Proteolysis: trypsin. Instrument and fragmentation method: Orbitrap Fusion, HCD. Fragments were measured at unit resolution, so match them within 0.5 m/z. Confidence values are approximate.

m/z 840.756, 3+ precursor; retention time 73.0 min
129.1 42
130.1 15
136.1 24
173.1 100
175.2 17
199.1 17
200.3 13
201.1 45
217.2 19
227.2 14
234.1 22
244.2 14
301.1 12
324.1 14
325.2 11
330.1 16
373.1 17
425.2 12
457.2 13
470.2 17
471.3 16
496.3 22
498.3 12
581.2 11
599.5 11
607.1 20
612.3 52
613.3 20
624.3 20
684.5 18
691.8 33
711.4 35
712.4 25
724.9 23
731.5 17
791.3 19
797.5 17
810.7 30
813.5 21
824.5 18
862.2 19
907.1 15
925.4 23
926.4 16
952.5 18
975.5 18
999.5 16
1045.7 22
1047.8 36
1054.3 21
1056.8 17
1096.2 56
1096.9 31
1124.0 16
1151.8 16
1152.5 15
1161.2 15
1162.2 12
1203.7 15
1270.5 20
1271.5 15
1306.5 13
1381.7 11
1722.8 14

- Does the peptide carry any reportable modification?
  No, nothing to report.

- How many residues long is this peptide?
  Residue count: 22.

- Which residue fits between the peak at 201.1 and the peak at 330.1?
  It works out to 129.0, which fits glutamate (E) (residue mass 129.0).

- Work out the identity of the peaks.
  {"173.1": "a2", "1096.2": "y19++", "201.1": "b2", "129.1": "y1-H2O", "1047.8": "y18++", "711.4": "y6", "724.9": "b13-H2O++", "925.4": "y8", "234.1": "y2", "496.3": "y4", "1270.5": "y11", "624.3": "y5", "217.2": "y2-NH3", "175.2": "y3++", "330.1": "b3", "926.4": "y8 isotope", "999.5": "y17++", "1151.8": "y20-H2O++", "1271.5": "y11 isotope"}

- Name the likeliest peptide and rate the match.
  TVEPPFKPLLQSEEDVSQFDSK (99%)

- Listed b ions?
  b2 and b3.

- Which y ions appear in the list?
  y2, y3, y4, y5, y6, y8, y11, y17, y18 and y19.

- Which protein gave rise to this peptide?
  Ribosomal protein S6 kinase (rps6kb1.L, A0A1L8HFU6), residues 360 to 381 (other genes whose proteins hold it: 1).